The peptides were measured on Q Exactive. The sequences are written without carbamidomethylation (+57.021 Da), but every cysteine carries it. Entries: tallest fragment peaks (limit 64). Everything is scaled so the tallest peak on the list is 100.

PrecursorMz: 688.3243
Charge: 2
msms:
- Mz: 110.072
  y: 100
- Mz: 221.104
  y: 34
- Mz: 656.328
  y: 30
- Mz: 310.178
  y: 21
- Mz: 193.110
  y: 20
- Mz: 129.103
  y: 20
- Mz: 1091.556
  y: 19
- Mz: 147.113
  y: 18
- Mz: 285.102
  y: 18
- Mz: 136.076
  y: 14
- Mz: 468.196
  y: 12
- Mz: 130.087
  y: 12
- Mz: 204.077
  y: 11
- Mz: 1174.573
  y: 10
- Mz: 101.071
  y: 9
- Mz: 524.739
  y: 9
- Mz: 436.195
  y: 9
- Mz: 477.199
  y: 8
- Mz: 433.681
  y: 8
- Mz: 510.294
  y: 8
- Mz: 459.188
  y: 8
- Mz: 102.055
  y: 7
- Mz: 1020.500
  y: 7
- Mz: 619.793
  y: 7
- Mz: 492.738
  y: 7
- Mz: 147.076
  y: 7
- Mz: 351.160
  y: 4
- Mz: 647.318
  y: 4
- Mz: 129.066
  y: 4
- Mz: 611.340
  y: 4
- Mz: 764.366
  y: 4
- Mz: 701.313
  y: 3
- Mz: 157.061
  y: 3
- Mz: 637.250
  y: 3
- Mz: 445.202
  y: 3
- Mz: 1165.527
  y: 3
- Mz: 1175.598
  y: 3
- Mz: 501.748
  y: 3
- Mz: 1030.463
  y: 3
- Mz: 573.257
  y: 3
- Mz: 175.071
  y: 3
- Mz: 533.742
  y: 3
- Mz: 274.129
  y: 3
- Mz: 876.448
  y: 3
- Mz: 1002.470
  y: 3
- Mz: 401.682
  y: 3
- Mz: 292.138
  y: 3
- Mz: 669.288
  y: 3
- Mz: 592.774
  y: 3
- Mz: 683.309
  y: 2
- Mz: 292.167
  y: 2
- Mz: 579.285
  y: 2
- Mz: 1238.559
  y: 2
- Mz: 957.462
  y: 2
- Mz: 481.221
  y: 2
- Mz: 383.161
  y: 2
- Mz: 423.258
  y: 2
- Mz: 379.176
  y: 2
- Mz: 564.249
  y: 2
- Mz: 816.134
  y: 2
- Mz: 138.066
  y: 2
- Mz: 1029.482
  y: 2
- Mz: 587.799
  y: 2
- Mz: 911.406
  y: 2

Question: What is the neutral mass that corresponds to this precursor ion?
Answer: Neutral mass = 2 × (m/z − 1.00728) = 1374.634 Da.

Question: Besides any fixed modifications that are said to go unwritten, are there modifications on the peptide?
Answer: Yes, it has oxidation on M2.

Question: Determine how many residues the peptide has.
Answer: Residue count: 12.

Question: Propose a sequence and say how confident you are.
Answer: HM(ox)ASGHQTSLYK, secure

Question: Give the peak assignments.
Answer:
147.11	y1
310.18	y2
423.26	y3
510.29	y4
611.34	y5
876.45	y7
1020.50	y9
1091.56	y10
1238.56	y11
619.79	y11^2+
285.10	b2
637.25	b6
383.16	b7^2+
433.68	b8^2+
477.20	b9^2+
533.74	b10^2+
129.10	y1-H2O
130.09	y1-NH3
292.17	y2-H2O
501.75	y9-H2O^2+
1174.57	y11-CH4SO
587.80	y11-CH4SO^2+
221.10	b2-CH4SO
292.14	b3-CH4SO
379.18	b4-CH4SO
436.20	b5-CH4SO
573.26	b6-CH4SO
701.31	b7-CH4SO
468.20	b9-H2O^2+
1002.47	b10-CH4SO
524.74	b10-H2O^2+
1165.53	b11-CH4SO
656.33	p-CH4SO^2+
101.07	immonium Q
110.07	immonium H
136.08	immonium Y

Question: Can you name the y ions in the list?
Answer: y1, y2, y3, y4, y5, y7, y9, y10 and y11.

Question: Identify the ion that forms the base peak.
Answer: The ion observed at m/z 110.072 is immonium H. It represents the immonium ion of histidine.

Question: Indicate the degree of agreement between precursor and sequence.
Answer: The calculated m/z comes out at 688.3248, for an error of -0.7 ppm.